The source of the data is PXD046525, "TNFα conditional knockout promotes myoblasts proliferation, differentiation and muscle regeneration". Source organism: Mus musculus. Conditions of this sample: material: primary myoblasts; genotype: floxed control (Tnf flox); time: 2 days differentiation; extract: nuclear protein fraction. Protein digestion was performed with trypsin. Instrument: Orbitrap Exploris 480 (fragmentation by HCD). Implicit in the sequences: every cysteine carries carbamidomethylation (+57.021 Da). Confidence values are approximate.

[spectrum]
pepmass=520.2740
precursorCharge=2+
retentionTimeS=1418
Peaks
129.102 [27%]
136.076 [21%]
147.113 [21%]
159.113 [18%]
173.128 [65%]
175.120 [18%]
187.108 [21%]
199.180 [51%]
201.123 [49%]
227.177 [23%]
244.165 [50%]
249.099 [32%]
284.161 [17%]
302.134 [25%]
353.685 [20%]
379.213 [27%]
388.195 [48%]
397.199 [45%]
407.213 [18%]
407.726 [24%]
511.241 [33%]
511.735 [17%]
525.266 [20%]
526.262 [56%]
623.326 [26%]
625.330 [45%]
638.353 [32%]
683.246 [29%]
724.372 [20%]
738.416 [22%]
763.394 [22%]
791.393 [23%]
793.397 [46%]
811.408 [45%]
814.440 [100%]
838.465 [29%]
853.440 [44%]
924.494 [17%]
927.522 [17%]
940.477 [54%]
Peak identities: 175.120 (y1 +R), 526.262 (y4 +YST), 625.330 (y5 +V), 738.416 (y6 +L), 853.440 (y7 +D), 940.477 (y8 +S), 187.108 (b2 +VS), 302.134 (b3 +D), 159.113 (a2), 136.076 (imm(Y))
Top hit: VSDLVYSTR - near certain, 99%
Mods: none | Elemental formula: C45H74N12O16 | Mass error: -1.1 ppm | Matched intensity: 25% | Backbone bonds with an ion: 6 of 8 | Source protein: Myeloid-associated differentiation marker (Myadm, O35682) | Species: Mus musculus | Neutral mass: 1038.533 Da